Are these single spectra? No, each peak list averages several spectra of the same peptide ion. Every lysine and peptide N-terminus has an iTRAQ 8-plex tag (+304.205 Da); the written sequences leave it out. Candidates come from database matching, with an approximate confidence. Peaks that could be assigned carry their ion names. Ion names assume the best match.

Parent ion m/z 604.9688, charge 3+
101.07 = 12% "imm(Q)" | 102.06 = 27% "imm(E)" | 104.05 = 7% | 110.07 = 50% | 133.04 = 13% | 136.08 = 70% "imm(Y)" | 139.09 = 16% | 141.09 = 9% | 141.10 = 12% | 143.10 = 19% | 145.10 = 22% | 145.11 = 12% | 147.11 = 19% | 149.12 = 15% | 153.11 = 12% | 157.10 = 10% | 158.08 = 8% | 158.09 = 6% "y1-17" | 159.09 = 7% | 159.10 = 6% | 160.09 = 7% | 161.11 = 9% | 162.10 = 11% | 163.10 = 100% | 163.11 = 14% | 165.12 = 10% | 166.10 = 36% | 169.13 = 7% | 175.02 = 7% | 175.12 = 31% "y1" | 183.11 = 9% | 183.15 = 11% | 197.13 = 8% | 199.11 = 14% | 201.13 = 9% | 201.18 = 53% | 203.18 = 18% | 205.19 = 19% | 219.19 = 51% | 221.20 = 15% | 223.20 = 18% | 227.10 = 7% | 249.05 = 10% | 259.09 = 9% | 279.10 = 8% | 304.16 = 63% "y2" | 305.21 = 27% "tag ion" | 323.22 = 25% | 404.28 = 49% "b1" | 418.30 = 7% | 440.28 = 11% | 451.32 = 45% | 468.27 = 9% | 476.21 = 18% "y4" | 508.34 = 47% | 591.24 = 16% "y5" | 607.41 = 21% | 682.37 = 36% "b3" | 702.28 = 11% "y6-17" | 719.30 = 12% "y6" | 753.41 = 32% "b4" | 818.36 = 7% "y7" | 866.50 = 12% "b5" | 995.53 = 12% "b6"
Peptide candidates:
#1 VYDALEVQN[Deamidated]GN[Deamidated]ER	0.99
Chemical formula: C70[13C]7H121N20[15N]O29; Theoretical neutral mass: 1811.8844 Da; From protein: ATP synthase subunit beta (atpD, P0ABB4); Order not shown by the fragments: Y2-D3, G10-N11

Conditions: The biological material was derived from Escherichia coli. Frag. method: HCD.